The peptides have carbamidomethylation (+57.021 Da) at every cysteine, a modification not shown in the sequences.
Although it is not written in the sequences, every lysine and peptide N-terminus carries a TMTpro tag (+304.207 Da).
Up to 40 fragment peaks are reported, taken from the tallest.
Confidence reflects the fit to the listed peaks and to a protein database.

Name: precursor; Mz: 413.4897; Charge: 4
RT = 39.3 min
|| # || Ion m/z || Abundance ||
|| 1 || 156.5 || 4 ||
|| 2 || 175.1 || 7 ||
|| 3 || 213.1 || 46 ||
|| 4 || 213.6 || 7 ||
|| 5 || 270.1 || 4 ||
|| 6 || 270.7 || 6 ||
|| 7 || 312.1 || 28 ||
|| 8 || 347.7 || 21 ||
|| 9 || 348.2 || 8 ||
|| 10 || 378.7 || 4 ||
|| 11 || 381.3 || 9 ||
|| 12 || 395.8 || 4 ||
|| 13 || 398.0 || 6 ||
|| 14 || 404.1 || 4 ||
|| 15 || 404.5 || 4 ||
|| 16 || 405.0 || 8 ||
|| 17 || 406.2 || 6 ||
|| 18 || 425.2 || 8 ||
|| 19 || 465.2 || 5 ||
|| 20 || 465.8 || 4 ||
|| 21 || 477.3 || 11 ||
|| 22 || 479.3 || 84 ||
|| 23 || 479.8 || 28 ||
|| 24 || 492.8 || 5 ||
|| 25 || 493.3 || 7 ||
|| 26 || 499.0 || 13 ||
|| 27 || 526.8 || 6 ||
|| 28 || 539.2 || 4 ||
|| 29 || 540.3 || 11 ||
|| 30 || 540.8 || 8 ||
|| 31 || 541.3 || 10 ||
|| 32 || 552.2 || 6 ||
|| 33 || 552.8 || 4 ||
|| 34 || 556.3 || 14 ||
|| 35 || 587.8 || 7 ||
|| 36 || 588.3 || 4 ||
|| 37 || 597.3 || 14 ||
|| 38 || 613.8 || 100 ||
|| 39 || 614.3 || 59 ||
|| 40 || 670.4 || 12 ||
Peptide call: TAAGRPVPGDLHR
Reliability: secure
Modifications: only the fixed ones
Monoisotopic mass: 1649.9286 Da
Mass error: +0.6 ppm
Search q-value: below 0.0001
Protein match: Sugar phosphate isomerase/epimerase (KY5_6936, A0A291QKF3)
Protein positions: 193-205
Precursor neutral mass: 1649.930 Da
Stretches of unproven order: T1-A2, A3-R5, P6-V7
Interpreted peaks: b10++ (613.8); b7++ (479.3); y3++ (213.1); y2 (312.1); y6++ (347.7); b9++ (556.3); y5 (597.3); b11++ (670.4); y4 (540.3); b2 (477.3); b5++ (381.3); y3 (425.2); y11++ (587.8); y1 (175.1); y4++ (270.7); y2++ (156.5)

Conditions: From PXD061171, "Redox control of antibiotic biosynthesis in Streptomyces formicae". This sample is of Streptomyces formicae origin. Recorded for this sample: material: whole-cell biomass; medium: SFM agar; time: 5 days growth. Digestion of the proteins employed trypsin. Acquisition details: instrument Orbitrap Eclipse, fragmentation CID. Fragment tolerance: 0.5 m/z.